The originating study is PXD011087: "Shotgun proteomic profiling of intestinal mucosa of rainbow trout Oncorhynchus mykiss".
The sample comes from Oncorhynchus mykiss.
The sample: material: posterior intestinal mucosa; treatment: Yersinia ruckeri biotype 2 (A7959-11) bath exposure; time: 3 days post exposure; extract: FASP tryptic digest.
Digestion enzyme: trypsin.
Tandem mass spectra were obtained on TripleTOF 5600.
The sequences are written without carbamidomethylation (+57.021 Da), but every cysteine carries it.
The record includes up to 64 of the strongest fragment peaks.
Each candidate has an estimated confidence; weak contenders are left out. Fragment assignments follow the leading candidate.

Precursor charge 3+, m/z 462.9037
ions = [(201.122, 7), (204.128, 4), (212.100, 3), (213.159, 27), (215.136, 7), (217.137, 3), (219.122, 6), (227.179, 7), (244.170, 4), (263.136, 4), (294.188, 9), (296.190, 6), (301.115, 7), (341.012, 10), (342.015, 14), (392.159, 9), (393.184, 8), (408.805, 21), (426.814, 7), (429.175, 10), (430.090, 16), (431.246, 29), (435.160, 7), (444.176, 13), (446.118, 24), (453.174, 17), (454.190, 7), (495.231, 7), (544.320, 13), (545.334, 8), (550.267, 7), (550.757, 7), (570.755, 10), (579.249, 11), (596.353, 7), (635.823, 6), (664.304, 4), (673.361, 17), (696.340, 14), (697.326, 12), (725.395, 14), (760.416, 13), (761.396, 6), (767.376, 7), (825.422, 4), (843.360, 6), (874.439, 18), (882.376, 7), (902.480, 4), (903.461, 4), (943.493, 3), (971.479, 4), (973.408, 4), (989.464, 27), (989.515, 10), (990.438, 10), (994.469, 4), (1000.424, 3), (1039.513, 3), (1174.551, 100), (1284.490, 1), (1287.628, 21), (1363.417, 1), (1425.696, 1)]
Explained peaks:
b2 213.159
internal GQD 301.115
y3 431.246
y8²⁺ 495.231
y4 544.320
y9-H2O²⁺ 550.267
y9-NH3²⁺ 550.757
y5 673.361
b7-H2O 696.340
b7-NH3 697.326
y7 874.439
y8 989.464
y10 1174.551
y11 1287.628
Best hit: VIGQDNSEIHFK
Certainty: 99%
Modifications: none | Elemental formula: C61H95N17O20 | Calculated monoisotopic mass: 1385.6939 Da | Intensity explained: 45% | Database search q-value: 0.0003 | Precursor neutral mass: 1385.689 Da | Residues whose order the peaks leave open: G3-Q4, N6-S7, H10-K12